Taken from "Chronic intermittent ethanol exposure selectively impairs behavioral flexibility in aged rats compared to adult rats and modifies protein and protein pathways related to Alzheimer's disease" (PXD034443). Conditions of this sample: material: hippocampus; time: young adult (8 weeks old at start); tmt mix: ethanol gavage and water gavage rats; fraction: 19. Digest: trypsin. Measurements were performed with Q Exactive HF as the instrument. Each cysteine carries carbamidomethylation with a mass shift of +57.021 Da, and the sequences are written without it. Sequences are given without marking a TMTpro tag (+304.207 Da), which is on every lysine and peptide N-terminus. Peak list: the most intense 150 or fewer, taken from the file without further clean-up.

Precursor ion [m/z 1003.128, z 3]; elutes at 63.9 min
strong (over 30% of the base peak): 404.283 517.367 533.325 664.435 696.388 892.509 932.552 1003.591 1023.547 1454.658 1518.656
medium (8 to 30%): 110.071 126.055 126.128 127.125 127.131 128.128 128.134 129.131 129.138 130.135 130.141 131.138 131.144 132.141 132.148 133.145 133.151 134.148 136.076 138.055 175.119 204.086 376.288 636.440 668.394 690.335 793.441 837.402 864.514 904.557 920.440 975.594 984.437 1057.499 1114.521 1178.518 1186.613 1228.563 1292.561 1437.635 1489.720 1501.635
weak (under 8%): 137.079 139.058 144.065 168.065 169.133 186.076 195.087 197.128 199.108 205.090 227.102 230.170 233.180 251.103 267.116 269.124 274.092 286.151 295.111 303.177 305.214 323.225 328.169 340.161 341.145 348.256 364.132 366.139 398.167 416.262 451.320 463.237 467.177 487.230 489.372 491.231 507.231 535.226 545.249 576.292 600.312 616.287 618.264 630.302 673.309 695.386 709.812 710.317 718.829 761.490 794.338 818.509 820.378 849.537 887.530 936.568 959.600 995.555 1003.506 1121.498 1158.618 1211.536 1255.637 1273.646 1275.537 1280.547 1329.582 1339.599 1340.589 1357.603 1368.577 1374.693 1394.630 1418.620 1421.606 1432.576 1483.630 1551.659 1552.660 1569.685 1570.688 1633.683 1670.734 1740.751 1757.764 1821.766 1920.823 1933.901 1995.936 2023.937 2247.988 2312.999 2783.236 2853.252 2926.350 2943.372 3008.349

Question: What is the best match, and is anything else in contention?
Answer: VEYPVMYSTDPENGHM(ox)FNCIQR (confidence 99%)

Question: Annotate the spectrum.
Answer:
ion	m/z
y12-CH4SO	1454.658
b3	696.388
b5	892.509
b1	404.283
y12	1518.656
b6	1023.547
b2	533.325
y7-CH4SO	920.440
tag reporter	132.148
imm. Y	136.076
y6	837.402
b4	793.441
tag reporter	127.131
tag reporter	133.151
tag reporter	126.128
b10	1489.720
tag reporter	131.138
tag reporter	133.145
y10-CH4SO	1228.563
y9-CH4SO	1114.521
tag reporter	130.141
tag reporter	131.144
tag reporter	129.131
y8-CH4SO	1057.499
tag reporter	128.134
tag reporter	127.125
tag reporter	134.148
tag reporter	132.141
a1	376.288
tag reporter	128.128
tag reporter	130.135
y12-NH3	1501.635
tag reporter	129.138
y5	690.335
y7	984.437
y1	175.119
a3	668.394
y10	1292.561
y9	1178.518
b7	1186.613
a5	864.514
imm. H	110.071
cleaved tag	305.214
y8	1121.498
y4	576.292
y11-CH4SO	1357.603
y13-CH4SO	1569.685
y15-CH4SO	1757.764
y2	303.177
int(MY-CO)	267.116
y16-CH4SO	1920.823
y14-CH4SO	1670.734
int(PENGH)	535.226
int(PE)	227.102
a6	995.555
int(PV)	197.128
int(PEN)	341.145
int(PV-CO)	169.133
int(PVM)	328.169
b15	2023.937
y13	1633.683
b8	1273.646
y19-CH4SO	2247.988
a15	1995.936
int(MY)	295.111
y15	1821.766
y13-CH4SO isotope	1570.688
y11	1421.606
y3	416.262
int(PE-CO)	199.108
a7	1158.618
imm. Y isotope	137.079
int(YS)	251.103
y6-NH3	820.378
y2-NH3	286.151
b8-H2O	1255.637
int(PENG)	398.167
y10-NH3	1275.537
int(YPVM)	491.231
b9	1374.693
int(YSTD)	467.177
int(GH)	195.087
y5-NH3	673.309